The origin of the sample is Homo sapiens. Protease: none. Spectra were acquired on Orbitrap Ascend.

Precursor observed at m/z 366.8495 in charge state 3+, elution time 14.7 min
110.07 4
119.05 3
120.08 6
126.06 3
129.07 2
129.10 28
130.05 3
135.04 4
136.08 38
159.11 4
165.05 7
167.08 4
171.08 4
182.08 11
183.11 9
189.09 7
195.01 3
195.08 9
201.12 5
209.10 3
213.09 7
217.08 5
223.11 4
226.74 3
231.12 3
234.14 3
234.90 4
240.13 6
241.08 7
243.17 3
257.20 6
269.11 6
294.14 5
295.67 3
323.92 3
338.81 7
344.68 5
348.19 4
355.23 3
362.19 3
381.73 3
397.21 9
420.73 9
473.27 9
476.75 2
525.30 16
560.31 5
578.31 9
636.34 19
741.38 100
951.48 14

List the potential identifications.
1) EEVSEKKSY - very high

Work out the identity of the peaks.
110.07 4 unknown
119.05 3 unknown
120.08 6 unknown
126.06 3 unknown
129.07 2 unknown
129.10 28 unknown
130.05 3 unknown
135.04 4 unknown
136.08 38 immonium Y
159.11 4 unknown
165.05 7 unknown
167.08 4 unknown
171.08 4 unknown
182.08 11 y1
183.11 9 unknown
189.09 7 internal SE-CO
195.01 3 unknown
195.08 9 unknown
201.12 5 unknown
209.10 3 unknown
213.09 7 unknown
217.08 5 internal SE
223.11 4 unknown
226.74 3 unknown
231.12 3 unknown
234.14 3 unknown
234.90 4 unknown
240.13 6 unknown
241.08 7 b2-H2O
243.17 3 unknown
257.20 6 internal KK
269.11 6 y2
294.14 5 unknown
295.67 3 unknown
323.92 3 unknown
338.81 7 unknown
344.68 5 unknown
348.19 4 unknown
355.23 3 unknown
362.19 3 y6-H2O++
381.73 3 unknown
397.21 9 y3
420.73 9 y7++
473.27 9 internal SEKK
476.75 2 unknown
525.30 16 y4
560.31 5 unknown
578.31 9 unknown
636.34 19 y5-H2O
741.38 100 y6
951.48 14 y8-H2O